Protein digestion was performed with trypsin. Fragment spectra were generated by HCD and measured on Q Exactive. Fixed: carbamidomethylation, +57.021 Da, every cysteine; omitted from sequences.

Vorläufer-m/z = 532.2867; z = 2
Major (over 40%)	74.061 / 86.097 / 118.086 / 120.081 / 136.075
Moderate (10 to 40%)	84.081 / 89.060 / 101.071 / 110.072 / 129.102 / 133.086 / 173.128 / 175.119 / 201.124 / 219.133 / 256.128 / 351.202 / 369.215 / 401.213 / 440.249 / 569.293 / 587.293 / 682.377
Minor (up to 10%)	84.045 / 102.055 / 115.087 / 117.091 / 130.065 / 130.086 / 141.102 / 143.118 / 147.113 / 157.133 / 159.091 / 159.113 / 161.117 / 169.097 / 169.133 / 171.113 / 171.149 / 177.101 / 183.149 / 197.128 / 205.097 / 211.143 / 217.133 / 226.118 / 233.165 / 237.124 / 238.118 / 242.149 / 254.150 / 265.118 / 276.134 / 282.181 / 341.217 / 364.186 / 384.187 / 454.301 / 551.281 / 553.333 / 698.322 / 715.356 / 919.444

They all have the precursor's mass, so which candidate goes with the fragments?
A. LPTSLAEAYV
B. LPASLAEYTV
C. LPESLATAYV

Candidate B: LPASLAEYTV. b and y ions with a match: 2 for A, 7 for B and 2 for C.

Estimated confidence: 99%
Interpreted peaks: {"immonium T": 74.061, "immonium E-H2O": 84.045, "immonium L/I": 86.097, "immonium E": 102.055, "y1+": 118.086, "immonium Y": 136.075, "a2+": 183.149, "y2-H2O+": 201.124, "b2+": 211.143, "y2+": 219.133, "int(PAS-H2O)": 238.118, "int(PAS)": 256.128, "b3+": 282.181, "a4+": 341.217, "b4-H2O+": 351.202, "y3-H2O+": 364.186, "b4+": 369.215, "int(PASLA)": 440.249, "b6+": 553.333, "int(PASLAE)": 569.293, "b7+": 682.377}